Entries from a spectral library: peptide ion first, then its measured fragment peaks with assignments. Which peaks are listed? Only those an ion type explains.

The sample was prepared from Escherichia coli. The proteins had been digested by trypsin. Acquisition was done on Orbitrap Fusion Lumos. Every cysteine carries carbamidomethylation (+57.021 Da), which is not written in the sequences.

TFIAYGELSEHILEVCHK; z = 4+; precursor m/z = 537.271
157.134;105 <int. IA-CO> / 185.128;97 <int. IA> / 221.128;999 <a2> / 249.123;396 <b2> / 284.172;130 <y2> /
354.141;80 <int. SEH> / 362.208;143 <b3> / 444.202;138 <y3> / 543.271;79 <y4> / 626.312;264 <y10++> /
672.314;94 <y5> / 682.853;292 <y11++> / 766.880;131 <y13-H2O++> / 775.885;559 <y13++> / 785.398;291 <y6> /
857.416;189 <y14++> / 857.920;228 <y14++ isotope> / 892.937;220 <y15++> / 898.482;245 <y7>
Assignment confidence: 99%